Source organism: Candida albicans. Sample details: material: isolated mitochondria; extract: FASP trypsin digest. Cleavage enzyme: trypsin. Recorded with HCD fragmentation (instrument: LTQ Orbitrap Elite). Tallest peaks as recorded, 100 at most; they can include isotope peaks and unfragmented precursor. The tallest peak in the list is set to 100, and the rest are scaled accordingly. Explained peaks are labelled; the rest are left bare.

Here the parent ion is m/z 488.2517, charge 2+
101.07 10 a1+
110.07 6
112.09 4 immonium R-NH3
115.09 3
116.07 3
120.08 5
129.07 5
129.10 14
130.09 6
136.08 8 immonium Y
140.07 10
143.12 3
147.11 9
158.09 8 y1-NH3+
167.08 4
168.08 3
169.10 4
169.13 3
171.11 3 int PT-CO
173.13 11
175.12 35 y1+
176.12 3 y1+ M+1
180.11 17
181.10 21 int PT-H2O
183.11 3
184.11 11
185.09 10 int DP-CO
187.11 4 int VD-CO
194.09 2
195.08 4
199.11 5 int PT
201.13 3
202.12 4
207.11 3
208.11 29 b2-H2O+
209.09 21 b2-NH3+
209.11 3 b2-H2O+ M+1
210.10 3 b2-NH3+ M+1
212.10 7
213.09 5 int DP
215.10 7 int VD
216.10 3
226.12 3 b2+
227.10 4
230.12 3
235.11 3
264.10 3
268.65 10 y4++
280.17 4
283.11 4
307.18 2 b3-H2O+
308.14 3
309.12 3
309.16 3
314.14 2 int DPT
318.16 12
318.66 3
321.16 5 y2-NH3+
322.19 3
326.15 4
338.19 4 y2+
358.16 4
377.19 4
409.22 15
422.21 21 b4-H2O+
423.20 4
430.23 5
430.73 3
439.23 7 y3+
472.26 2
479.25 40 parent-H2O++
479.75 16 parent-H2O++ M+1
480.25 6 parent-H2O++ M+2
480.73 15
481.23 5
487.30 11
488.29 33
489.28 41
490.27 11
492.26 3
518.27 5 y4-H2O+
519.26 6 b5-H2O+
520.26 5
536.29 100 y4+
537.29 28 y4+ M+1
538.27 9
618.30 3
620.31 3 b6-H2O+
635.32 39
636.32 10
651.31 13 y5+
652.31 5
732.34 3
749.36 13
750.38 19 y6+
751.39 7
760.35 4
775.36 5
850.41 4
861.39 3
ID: QPVDPTYR
Estimated confidence: confident
Modified residues: none | Theoretical neutral mass: 974.4821 Da | Mass error: +6.9 ppm | Explained intensity: 50% | Cleavages seen: 6 of 7 | Organism: Candida albicans